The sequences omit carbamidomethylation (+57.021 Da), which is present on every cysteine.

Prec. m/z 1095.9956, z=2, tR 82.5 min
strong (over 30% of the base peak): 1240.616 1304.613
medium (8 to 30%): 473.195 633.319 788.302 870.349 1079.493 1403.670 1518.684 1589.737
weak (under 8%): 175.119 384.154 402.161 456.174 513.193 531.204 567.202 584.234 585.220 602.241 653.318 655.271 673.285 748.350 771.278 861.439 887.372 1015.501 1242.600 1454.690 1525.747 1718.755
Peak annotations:
- y1, 175.12
- b4-H2O, 384.15
- b4, 402.16
- b5-NH3, 456.17
- b5, 473.20
- b6-H2O, 584.23
- b6-NH3, 585.22
- b6, 602.24
- y5, 633.32
- b7-H2O, 655.27
- b7, 673.29
- y6, 748.35
- b8-NH3, 771.28
- b8, 788.30
- y7, 861.44
- b9-NH3, 870.35
- b9, 887.37
- y9-CH4SO, 1015.50
- y9, 1079.49
- y11-CH4SO, 1240.62
- y11, 1304.61
- y12, 1403.67
- y13, 1518.68
- y14-CH4SO, 1525.75
- y14, 1589.74
Sequence: ASENAEADVPQAM(+15.99)IDTELDR, 0.99
Elemental formula: C88H143N25O38S
Calculated monoisotopic mass: 2189.9747 Da
Precursor mass error: +0.9 ppm
Explained intensity: 91%
From protein: Trigger factor (tig, A0ABM5LZT8)
Measured neutral mass: 2189.977 Da

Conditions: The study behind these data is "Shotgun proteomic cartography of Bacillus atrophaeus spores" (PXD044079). This one is from Bacillus atrophaeus ATCC 9372. The sample: strain: ATCC 9372; material: spores; extract: SDS-PAGE single band, trypsin digest. The sample was digested using trypsin. Measurements were performed with Q Exactive HF as the instrument.